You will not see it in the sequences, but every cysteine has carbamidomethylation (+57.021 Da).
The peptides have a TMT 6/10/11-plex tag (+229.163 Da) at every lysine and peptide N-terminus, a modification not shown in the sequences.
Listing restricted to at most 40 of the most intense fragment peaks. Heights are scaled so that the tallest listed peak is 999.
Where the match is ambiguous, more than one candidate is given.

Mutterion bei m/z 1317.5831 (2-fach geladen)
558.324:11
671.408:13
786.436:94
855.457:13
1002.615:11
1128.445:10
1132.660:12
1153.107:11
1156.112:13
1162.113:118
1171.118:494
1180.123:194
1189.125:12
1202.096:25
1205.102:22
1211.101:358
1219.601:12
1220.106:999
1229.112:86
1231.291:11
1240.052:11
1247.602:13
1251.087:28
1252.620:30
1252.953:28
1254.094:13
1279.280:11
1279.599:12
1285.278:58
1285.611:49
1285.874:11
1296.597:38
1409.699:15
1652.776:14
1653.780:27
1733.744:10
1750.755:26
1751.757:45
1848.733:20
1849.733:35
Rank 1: WAAIDS[Phospho]SS[Phospho]S[Phospho]EEEERVIK
Est. probability: 40%
Alternative assignments: WAAIDS[Phospho]S[Phospho]SS[Phospho]EEEERVIK 25%; WAAIDS[Phospho]S[Phospho]S[Phospho]SEEEERVIK 15%; WAAIDSS[Phospho]S[Phospho]S[Phospho]EEEERVIK 10%; other 10%
Protein match: Eukaryotic translation initiation factor 3 subunit C (PF3D7_1206200, Q8I5Y3)
Location: 40-56
Protein's organism: Plasmodium falciparum
Interpreted peaks, taking the likeliest candidate: 786.436 = b5; 1751.757 = y12-H3PO4 isotope; 1849.733 = y12 isotope; 1750.755 = y12-H3PO4; 1848.733 = y12; 1409.699 = y9-H2O; 671.408 = b4; 855.457 = b6-H3PO4; 558.324 = b3; 1002.615 = y6

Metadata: The sample was sourced from Plasmodium falciparum 3D7. Experimental condition: strain: 3D7 DiCre PP7-HA:loxP; material: schizonts (saponin-lysed parasite pellet); medium: RPMI 1640 with Albumax II in human erythrocytes; extract: SMOAC phosphopeptide enrichment, basic reversed-phase fractionation; tmt channels: vehicle (DMSO) vs rapamycin-induced PP7 disruption, 5 each; fraction: fraction 4. Digestion: trypsin. MS/MS on Orbitrap Eclipse, fragmentation by CID.